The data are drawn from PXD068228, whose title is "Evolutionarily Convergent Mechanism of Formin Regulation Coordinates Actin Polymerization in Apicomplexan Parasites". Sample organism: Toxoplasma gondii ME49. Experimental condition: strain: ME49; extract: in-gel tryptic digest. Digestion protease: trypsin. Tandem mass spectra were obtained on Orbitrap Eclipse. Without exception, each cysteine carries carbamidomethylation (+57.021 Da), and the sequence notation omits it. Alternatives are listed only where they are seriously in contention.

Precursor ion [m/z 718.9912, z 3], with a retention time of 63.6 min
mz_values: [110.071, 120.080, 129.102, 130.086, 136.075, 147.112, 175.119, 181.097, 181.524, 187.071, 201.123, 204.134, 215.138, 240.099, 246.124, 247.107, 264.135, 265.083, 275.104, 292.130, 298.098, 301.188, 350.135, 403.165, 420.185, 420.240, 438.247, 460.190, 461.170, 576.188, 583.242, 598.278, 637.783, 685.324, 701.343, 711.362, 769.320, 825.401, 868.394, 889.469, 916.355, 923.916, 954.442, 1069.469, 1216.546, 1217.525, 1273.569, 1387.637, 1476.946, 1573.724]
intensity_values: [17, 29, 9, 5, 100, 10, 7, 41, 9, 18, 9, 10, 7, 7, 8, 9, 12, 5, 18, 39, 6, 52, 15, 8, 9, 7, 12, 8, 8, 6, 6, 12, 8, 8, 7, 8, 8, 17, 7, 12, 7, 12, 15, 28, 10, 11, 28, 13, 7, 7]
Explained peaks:
* 136.08 = immonium Y
* 301.19 = y3+
* 292.13 = b2+
* 120.08 = immonium F
* 1069.47 = y9+
* 1273.57 = y11+
* 187.07 = int GE
* 275.10 = b2-NH3+
* 110.07 = immonium H
* 825.40 = y7+
* 350.14 = int YGE
* 954.44 = y8+
* 438.25 = y4+
* 264.14 = a2+
* 598.28 = y5+
* 923.92 = y16-NH3++
* 204.13 = y2+
* 1216.55 = y10+
* 147.11 = y1+
* 420.19 = b3+
* 129.10 = y1-H2O+
* 711.36 = y6+
* 685.32 = y12-NH3++
* 769.32 = b6+
* 403.17 = b3-NH3+
* 868.39 = y15++
* 583.24 = b4+
* 298.10 = int CH
* 130.09 = y1-NH3+
Best match: YQQYGELGFDENLCHPGK
Reliability: 99%
Mods: only the fixed ones
Calculated monoisotopic mass: 2153.9477 Da
Explained intensity: 72%
Bonds covered: 15 of 17
From protein: Tyrosine kinase-like (TKL) protein (TGME49_301270, A0A125YK18)
Species: Toxoplasma gondii
Observed mass: 2153.952 Da